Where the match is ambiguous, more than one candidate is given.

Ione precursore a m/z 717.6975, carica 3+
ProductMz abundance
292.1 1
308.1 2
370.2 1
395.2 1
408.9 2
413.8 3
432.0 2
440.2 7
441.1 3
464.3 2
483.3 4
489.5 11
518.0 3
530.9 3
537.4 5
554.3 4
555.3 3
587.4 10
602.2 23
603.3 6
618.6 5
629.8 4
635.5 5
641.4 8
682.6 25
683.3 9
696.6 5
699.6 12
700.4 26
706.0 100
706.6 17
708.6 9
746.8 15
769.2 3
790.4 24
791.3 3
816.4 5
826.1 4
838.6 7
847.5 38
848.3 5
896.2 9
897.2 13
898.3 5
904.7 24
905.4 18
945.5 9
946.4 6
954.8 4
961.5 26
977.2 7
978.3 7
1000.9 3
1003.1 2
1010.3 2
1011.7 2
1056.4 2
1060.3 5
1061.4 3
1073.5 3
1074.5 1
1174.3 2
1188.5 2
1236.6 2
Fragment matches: 483.3 y4; 408.9 y7²⁺ +AFD; 945.5 y8 +E; 1073.5 y9 +Q; 537.4 y9²⁺; 1236.6 y10 +Y; 683.3 y12²⁺ +GA; 746.8 y13²⁺ +Q; 790.4 y14²⁺ +S; 847.5 y15²⁺ +N; 905.4 y16²⁺ +D; 961.5 y17²⁺ +I; 1000.9 b18²⁺; 896.2 y16-H2O²⁺; 440.2 b4-H2O; 554.3 b5-H2O; 530.9 b10-H2O²⁺; 641.4 y17³⁺ or b6-H2O; 946.4 y8 isotope; 1074.5 y9 isotope
Sequences that fit:
#1 QTIDNSQGAYQEAFDISK(+4.03)K(+4.03) - near certain
Calculated mass: 2150.0731 Da | Mass error: -1.1 ppm | Share of listed intensity explained: 34% | Bonds covered: 12 of 18 | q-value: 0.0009 | From protein: 14-3-3 protein theta (YWHAQ, P27348) | Position in protein: 140-158 | Protein's organism: Homo sapiens

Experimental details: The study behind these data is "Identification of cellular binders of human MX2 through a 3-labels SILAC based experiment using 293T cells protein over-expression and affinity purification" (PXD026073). This one is from Homo sapiens. Recorded for this sample: strain: 293T; material: cell lysate; extract: streptavidin affinity purification. Digestion: trypsin. Which instrument? LTQ Orbitrap Velos. Low-resolution MS/MS; allow 0.5 m/z on fragment masses.